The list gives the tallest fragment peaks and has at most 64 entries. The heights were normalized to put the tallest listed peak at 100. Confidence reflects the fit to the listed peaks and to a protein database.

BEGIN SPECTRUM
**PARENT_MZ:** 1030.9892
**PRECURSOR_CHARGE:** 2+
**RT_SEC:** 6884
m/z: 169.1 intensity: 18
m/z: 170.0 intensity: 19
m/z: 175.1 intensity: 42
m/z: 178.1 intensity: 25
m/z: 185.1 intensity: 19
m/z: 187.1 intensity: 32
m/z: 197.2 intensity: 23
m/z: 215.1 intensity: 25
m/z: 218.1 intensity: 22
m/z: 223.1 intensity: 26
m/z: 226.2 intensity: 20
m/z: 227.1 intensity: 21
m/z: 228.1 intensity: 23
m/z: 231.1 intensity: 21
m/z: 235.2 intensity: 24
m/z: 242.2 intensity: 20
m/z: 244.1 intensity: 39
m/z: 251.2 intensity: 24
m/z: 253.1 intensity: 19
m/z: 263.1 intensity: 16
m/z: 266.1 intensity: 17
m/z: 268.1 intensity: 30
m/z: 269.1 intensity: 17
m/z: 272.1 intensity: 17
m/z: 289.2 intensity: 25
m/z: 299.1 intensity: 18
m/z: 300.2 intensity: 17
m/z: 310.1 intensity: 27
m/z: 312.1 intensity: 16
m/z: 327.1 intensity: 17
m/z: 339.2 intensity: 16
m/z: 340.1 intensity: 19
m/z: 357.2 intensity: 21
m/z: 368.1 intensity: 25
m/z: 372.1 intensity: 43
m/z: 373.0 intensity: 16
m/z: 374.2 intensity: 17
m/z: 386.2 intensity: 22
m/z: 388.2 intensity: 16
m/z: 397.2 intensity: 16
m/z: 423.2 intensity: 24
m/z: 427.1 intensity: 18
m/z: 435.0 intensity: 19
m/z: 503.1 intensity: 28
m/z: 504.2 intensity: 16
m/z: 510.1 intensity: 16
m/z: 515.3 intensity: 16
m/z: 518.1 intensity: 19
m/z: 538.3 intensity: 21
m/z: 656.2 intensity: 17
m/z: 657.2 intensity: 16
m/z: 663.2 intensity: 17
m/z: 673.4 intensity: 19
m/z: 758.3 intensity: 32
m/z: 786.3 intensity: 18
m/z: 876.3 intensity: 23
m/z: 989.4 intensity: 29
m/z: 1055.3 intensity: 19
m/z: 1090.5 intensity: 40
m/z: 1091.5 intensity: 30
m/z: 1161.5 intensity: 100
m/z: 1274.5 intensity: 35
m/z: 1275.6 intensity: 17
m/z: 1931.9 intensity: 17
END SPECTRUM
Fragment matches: none
Peptide candidates: no confident match
Measured neutral mass: 2059.964 Da

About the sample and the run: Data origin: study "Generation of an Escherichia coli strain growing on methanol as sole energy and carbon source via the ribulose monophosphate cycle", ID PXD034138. Origin (species): Escherichia coli. The study compares the proteome of an ancestral methanol-dependent Escherichia coli strain (BW25113 ΔfrmA ΔtpiA expressing mdh, hps and phi) grown on methanol plus pyruvate with that of an evolved synthetic methylotroph grown on methanol alone. Five biological replicate cultures per strain were harvested at mid-exponential phase and analysed by label-free proteomics. The sample: material: cells. Protein digestion was performed with trypsin. Instrument used: Orbitrap Fusion Lumos. Fragment m/z values are accurate only to about 0.5.